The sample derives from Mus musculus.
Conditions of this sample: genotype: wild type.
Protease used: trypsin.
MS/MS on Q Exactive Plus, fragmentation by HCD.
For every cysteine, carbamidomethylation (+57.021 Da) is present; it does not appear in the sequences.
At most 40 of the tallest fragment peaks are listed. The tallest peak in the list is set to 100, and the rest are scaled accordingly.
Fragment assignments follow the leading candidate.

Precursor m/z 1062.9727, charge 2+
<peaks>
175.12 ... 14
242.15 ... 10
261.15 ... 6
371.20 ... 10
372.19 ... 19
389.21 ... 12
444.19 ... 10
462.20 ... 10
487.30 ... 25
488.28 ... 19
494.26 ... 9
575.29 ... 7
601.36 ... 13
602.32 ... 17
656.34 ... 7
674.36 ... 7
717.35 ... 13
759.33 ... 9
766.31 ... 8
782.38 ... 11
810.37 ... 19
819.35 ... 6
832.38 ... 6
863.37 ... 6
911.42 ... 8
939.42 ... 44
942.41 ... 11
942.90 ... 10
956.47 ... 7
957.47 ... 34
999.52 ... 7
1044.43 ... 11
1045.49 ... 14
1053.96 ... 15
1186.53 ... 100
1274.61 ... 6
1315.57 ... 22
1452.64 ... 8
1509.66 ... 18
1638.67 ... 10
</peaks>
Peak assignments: y1 +R = 175.12, y4 +LAQ = 487.30, y5 +D = 602.32, y6 +D = 717.35, y7 +D = 832.38, y10 +PQE = 1186.53, y11 +E = 1315.57, y12 +H = 1452.64, y13 +G = 1509.66, y15²⁺ +SE = 863.37, y17²⁺ +AS = 942.41, b2 +LQ = 242.15, b8 = 810.37, b9 +E = 939.42, b15 = 1638.67, a8 = 782.38, a9 = 911.42, p-H2O²⁺ = 1053.96
Suggested sequence: LQASSEGHEPQEDDDLAQR
ID confidence: high, 99%
Competing matches: none close
PTMs: none; Chemical formula: C85H133N27O37; Precursor error: -2.2 ppm; Cleavages seen: 11 of 18; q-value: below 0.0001; Source protein: Small ribosomal subunit protein mS23 (Mrps23, Q8VE22); Residues: 145-163; Protein's organism: Mus musculus; Measured neutral mass: 2123.931 Da; Order taken from the database: L1-Q2, A3-S4, S5-E6, P10-E12, L16-Q18